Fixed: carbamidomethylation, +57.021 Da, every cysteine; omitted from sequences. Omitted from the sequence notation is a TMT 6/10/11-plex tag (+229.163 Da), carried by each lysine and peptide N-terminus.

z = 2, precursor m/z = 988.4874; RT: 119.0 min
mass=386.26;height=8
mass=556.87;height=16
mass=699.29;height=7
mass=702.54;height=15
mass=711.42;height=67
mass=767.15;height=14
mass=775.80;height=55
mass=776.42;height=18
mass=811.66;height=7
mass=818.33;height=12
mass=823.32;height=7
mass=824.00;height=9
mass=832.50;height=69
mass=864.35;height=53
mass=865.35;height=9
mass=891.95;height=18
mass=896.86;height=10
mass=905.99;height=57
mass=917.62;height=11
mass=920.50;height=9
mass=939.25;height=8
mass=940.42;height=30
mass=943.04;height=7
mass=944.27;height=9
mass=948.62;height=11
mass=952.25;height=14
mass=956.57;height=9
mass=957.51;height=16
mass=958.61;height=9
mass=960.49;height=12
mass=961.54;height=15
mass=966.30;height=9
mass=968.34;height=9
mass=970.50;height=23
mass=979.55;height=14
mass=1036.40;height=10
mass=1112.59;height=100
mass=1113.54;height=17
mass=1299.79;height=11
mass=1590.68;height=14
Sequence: RPQTVEGDHGDEIFF
Assignment confidence: 99%
Other candidates: none close
Mods: only the fixed ones
Theoretical neutral mass: 1974.9638 Da
Share of listed intensity explained: 63%
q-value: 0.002
Protein match: Carboxylesterase 1C (Ces1c, P23953)
Position in protein: 447-461
Specificity: one end was not made by the enzyme
Order not shown by the fragments: P2-V5, G7-D8, H9-D11
Interpreted peaks: 386.26 = b1+, 556.87 = b8++, 711.42 = b11++, 775.80 = b12++, 811.66 = b5+, 823.32 = b13-H2O++, 832.50 = b13++, 864.35 = y7+, 865.35 = y7+ iso1, 905.99 = b14++, 940.42 = b6+, 1036.40 = y9+, 1112.59 = b8+, 1113.54 = b8+ iso1, 1590.68 = y14+

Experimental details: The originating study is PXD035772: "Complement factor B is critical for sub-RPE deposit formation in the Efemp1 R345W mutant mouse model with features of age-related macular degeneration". Taxon: Mus musculus. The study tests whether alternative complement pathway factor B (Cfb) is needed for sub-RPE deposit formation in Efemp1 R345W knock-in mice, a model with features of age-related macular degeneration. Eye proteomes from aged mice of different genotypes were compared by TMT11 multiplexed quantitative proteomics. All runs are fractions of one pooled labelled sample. Digestion protease: trypsin. Acquisition details: instrument Orbitrap Fusion Lumos, fragmentation CID. Low-resolution MS/MS; allow 0.5 m/z on fragment masses.